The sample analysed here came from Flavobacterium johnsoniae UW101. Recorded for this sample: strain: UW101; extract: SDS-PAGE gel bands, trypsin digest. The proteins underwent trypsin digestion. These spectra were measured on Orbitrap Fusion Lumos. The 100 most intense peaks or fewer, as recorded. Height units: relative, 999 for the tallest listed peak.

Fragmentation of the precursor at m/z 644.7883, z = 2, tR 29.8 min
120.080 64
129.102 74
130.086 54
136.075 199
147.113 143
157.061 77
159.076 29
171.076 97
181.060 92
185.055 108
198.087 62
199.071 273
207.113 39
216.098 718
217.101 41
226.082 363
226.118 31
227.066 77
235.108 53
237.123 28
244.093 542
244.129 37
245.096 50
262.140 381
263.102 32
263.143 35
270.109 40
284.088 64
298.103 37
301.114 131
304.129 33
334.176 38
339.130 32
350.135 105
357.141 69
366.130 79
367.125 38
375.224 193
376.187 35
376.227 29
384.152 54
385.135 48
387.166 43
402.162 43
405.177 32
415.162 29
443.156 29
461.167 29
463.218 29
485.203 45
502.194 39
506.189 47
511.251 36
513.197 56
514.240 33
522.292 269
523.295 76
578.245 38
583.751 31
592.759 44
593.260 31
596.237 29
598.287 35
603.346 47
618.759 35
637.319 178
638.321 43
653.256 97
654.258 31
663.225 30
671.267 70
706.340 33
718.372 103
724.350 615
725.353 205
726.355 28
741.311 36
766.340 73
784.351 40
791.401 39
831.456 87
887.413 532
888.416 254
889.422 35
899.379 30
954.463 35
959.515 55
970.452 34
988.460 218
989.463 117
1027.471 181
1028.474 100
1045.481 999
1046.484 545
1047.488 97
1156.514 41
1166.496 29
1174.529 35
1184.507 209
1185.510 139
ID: NEGTYSDFIDK
Match confidence: firm
Monoisotopic mass: 1287.5619 Da
Mass error: +0.1 ppm
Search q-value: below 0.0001
Protein match: Uncharacterized protein (Fjoh_2068, A5FI74)
Species: Flavobacterium johnsoniae
Observed mass: 1287.562 Da
Order not fixed by the main ion series: none
Peak assignments: imm. F 120.08, y1-18 129.10, y1-17 130.09, imm. Y 136.08, y1 147.11, internal GT 159.08, a2 216.10, a2 iso1 217.10, b2-18 226.08, b2-17 227.07, internal DF-28 235.11, b2 244.09, y2-18 244.13, b2 iso1 245.10, y2 262.14, internal DF 263.10, y2 iso1 263.14, b3-17 284.09, b3 301.11, internal SDF 350.14, internal YSD 366.13, y3 375.22, internal DFI 376.19, y3 iso1 376.23, b4-18 384.15, b4-17 385.14, b4 402.16, internal SDFI 463.22, internal YSDF 513.20, y9-18^2 514.24, y4 522.29, y4 iso1 523.30, y5 637.32, y5 iso1 638.32, y6-18 706.34, y6 724.35, y6 iso1 725.35, y6 iso2 726.36, y7 887.41, y7 iso1 888.42, y7 iso2 889.42, y8-18 970.45, y8 988.46, y8 iso1 989.46, y9-18 1027.47, y9-18 iso1 1028.47, y9 1045.48, y9 iso1 1046.48, y9 iso2 1047.49, y10-18 1156.51, y10 1174.53